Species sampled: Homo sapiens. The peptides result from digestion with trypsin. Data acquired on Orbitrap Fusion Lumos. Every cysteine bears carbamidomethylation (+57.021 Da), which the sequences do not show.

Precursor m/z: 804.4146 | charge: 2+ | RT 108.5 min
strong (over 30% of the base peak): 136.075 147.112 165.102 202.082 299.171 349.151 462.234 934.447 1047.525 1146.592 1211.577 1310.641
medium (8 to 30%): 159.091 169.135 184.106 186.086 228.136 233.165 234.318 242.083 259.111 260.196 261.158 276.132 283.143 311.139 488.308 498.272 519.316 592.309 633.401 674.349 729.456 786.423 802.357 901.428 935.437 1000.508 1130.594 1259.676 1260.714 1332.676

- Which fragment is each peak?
  136.075 imm(Y) | 147.112 y_1 | 202.082 b_2 | 233.165 internal FL-CO | 261.158 internal FL | 349.151 b_3 | 462.234 b_4 | 498.272 y_4 | 934.447 y_7 | 1047.525 y_8 | 1146.592 y_9 | 1259.676 y_10

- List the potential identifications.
  * SNFLVLCYLHDVK, 99%

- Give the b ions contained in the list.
  b2, b3 and b4.

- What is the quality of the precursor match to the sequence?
  The error is -1.9 ppm, given a calculated m/z of 804.4162.

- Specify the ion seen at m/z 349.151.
  The peak at m/z 349.151 comes from b_3, that is, the first 3 residues (SNF), charge 1+.